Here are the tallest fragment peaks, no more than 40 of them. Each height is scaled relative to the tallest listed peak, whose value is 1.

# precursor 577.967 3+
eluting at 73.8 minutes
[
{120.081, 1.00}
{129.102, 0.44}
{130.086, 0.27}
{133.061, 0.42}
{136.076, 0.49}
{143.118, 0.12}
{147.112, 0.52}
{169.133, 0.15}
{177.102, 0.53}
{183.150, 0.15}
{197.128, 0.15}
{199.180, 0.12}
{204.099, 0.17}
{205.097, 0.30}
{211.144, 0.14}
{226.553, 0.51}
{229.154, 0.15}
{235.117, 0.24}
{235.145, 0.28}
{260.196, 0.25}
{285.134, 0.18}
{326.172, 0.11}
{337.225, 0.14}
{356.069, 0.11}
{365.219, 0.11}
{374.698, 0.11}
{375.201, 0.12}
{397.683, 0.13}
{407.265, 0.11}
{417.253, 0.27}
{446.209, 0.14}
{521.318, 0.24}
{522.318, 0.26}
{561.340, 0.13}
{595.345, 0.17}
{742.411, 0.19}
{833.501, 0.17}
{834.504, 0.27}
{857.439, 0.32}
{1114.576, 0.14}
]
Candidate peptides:
- VPHFHSGIDFSTFLK (99%)
Formula: C83H118N20O21 | Matched intensity: 38% | Bonds covered: 8 of 14 | Protein match: Metalloendopeptidase-like membrane protein (Ferpe_0361, H9UAF8) | Location: 57-71 | Species: Fervidobacterium pennivorans | Precursor neutral mass: 1730.879 Da | Residues whose order the peaks leave open: V1-P2, H3-H5, S6-I8, S11-T12
Peaks accounted for:
- imm(F), 120.081
- y1-H2O, 129.102
- y1-NH3, 130.086
- y1, 147.112
- a2, 169.133
- b2, 197.128
- y2, 260.196
- y3, 407.265
- y5, 595.345
- y6, 742.411
- y7, 857.439
- y10, 1114.576

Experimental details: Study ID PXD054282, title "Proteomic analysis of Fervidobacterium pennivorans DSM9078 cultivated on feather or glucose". The sample was taken from Fervidobacterium pennivorans DSM 9078. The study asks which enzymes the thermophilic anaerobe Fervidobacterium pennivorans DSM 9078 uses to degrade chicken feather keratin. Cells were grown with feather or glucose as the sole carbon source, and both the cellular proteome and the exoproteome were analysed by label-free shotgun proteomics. The digestion used trypsin. Instrument for these spectra: Orbitrap Exploris 480.